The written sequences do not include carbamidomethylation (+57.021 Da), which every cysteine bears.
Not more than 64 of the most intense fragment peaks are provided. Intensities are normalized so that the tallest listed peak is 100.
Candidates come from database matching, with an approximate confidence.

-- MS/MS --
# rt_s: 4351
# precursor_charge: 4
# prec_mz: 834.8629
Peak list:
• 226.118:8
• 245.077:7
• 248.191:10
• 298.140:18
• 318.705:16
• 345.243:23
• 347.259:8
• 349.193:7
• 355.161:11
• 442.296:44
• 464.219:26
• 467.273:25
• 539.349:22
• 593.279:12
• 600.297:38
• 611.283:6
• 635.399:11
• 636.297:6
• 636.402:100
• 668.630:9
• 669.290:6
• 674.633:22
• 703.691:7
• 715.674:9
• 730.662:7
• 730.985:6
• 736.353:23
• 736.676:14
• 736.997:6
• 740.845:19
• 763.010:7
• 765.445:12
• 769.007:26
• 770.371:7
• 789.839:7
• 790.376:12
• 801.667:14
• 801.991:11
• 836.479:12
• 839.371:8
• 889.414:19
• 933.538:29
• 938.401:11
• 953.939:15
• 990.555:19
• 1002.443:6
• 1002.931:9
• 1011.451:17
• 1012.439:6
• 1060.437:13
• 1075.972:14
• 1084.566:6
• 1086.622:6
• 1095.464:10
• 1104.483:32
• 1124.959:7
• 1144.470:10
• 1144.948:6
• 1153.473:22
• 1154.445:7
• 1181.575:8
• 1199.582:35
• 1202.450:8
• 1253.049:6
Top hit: R(+6.02)ADDFPVR(+6.02)DDPS(+79.97)DVT(+79.97)DEDEGPAEPPPPPK(+4.03), probability 99%
Molecular formula: C123[13C]12H200[2H]4N36O58P2; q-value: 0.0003; Protein: Rab-like protein 6 (RABL6, Q3YEC7); Neutral mass: 3335.422 Da
Assignments: 248.191 [y2]; 345.243 [y3]; 442.296 [y4]; 539.349 [y5]; 636.402 [y6]; 318.705 [y6^2]; 765.445 [y7]; 836.479 [y8]; 933.538 [y9]; 467.273 [y9^2]; 990.555 [y10]; 349.193 [b3]; 464.219 [b4]; 611.283 [b5]; 1084.566 [b9]; 1199.582 [b10]; 600.297 [b10^2]; 789.839 [b13^2]; 839.371 [b14^2]; 1202.450 [b20^2]; 593.279 [b5-18]; 790.376 [b7-17]; 1181.575 [b10-18]; 740.845 [b13-98^2]; 938.401 [b16-98^2]; 1002.931 [b17-98^2]; 1060.437 [b18-98^2]; 1124.959 [b19-98^2]; 1153.473 [b20-98^2]; 226.118 [internal GPA]; 245.077 [internal DE]; 298.140 [internal PAE]; 355.161 [internal EGPA]

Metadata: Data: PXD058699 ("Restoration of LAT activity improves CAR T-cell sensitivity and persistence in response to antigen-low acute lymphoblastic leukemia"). Sample origin: Homo sapiens. Sample details: strain: Jurkat (CD22BBz CAR clone) co-incubated with NALM6; material: cells; time: 15 min co-incubation; extract: phosphopeptides (TiO2 and Fe-NTA enrichment); fraction: high pH fraction 5. Proteins were digested with trypsin. MS instrument: Q Exactive HF-X | fragmentation: HCD.